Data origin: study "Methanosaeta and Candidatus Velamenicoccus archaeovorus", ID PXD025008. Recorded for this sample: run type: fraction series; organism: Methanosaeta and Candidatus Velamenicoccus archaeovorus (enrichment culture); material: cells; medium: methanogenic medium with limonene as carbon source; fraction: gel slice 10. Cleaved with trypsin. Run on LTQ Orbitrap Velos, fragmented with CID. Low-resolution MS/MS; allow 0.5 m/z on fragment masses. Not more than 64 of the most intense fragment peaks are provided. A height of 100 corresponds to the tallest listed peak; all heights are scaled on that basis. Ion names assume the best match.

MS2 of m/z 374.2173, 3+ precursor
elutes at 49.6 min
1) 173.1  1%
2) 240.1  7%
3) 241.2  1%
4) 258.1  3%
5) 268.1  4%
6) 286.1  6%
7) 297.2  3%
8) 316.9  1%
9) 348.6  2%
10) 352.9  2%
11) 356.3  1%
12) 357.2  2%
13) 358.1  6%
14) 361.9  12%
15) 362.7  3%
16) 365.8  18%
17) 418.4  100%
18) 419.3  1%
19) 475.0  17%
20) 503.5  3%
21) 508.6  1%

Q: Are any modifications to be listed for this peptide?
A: No modification to report.

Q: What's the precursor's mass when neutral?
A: M = (m/z − 1.00728) × 3 = 1119.630 Da.

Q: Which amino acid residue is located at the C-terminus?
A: Lysine (K)

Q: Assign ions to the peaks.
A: 357.2 (y3 +LPK); 297.2 (y5^2 +VH); 361.9 (y6^2 +E); 418.4 (y7^2 +L); 475.0 (y8^2 +I); 503.5 (y9^2 +G); 286.1 (b3 +DGI); 268.1 (b3-H2O); 258.1 (a3)

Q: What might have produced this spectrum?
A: DGILEVHLPK
Estimated confidence: high

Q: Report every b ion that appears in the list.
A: b3.

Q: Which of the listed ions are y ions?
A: y3, y5, y6, y7, y8 and y9.

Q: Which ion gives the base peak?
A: Ion y7^2 is the peak at m/z 418.4: the last 7 residues (LEVHLPK), charge 2+.

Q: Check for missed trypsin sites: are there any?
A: No site was missed.